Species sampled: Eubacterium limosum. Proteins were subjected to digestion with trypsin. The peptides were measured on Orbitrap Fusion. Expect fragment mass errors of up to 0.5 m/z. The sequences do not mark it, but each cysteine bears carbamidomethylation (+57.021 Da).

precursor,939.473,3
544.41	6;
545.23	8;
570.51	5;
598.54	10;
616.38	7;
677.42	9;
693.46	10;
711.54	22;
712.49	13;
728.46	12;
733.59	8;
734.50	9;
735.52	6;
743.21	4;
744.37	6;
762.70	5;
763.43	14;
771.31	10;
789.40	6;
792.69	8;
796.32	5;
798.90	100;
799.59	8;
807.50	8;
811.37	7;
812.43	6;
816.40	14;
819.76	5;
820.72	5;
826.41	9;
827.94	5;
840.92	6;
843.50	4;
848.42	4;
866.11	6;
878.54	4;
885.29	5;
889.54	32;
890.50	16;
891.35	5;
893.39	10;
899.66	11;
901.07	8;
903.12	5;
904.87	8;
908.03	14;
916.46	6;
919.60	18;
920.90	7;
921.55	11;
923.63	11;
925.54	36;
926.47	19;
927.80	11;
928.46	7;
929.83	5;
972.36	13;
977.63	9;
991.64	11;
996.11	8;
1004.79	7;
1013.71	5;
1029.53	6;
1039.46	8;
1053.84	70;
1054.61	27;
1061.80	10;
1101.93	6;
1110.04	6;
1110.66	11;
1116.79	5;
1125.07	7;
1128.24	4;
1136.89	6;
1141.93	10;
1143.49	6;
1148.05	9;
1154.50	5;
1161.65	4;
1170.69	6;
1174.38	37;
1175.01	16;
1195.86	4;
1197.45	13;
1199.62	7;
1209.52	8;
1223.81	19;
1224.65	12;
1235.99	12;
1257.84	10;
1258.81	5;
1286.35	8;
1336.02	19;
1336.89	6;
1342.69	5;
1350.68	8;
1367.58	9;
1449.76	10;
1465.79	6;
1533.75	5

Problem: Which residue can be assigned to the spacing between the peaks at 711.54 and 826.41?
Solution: Difference 114.87, in line with aspartate (D) (residue mass 115.03).

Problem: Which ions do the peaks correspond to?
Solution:
y5 545.23
b7 or y6-H2O 598.54
y6 616.38
b8-H2O 693.46
b8 711.54
b8+i 712.49
y7 763.43
b9 826.41
y16^2 840.92
y8 878.54
y17^2 889.54
b10 925.54
b10+i 926.47
y19^2 996.11
b11 1039.46
y20^2 1053.84
y21^2 1110.04
y23^2 1174.38
y24^2 1223.81
b25^2 1257.84
b26^2 1286.35
b27^2 or y26-H2O^2 1336.02
y13 1367.58
b15 1449.76

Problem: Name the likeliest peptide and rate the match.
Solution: GAEIVGAIDVNPDVVGM[Oxidation]DIGDFAELGVK
Est. probability: 95%
Close rivals: none

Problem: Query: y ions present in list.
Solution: y5, y6, y7, y8, y13, y16, y17, y19, y20, y21, y23 and y24.

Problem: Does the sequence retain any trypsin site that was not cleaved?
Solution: No missed cleavages.